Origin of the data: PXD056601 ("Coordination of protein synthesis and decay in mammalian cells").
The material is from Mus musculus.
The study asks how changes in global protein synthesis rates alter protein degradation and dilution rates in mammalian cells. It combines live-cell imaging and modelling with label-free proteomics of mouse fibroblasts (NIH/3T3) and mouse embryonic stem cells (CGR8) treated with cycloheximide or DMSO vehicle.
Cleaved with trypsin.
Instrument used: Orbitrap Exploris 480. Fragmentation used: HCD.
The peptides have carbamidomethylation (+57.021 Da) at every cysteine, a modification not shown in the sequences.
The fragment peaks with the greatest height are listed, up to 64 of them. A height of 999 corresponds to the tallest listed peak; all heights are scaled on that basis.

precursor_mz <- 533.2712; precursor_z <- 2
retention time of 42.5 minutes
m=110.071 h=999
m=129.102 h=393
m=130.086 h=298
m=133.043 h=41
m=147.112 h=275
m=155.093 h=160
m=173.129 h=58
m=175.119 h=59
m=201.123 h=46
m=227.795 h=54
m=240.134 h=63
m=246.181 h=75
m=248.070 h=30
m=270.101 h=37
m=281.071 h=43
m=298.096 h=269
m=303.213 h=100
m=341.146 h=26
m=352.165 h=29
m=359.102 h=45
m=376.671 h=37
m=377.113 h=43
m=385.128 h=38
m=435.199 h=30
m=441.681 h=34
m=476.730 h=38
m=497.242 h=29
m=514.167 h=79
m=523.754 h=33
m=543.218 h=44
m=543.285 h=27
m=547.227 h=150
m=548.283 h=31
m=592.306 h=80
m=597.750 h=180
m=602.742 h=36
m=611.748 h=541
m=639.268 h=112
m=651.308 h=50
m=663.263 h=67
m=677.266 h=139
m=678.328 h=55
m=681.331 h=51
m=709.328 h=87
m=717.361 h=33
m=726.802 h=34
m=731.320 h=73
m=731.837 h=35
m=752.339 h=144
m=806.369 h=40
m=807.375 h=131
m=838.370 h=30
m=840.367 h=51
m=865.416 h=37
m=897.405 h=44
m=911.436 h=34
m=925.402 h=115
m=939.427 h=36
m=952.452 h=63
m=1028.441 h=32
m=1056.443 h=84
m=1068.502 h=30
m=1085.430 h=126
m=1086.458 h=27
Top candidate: ISICSSDKR (0.90)
Modified residues: only the fixed ones
Elemental formula: C42H76N14O16S
Matched intensity: 11%
Organism: Mus musculus
Stretches of unproven order: S5-D7
Fragment assignments: 133.04 [Imm-C(cam)]; 173.13 [a2]; 175.12 [y1]; 201.12 [b2]; 303.21 [y2]; 376.67 [y6++]; 476.73 [y8++]; 592.31 [y5]; 752.34 [y6]; 865.42 [y7]; 952.45 [y8]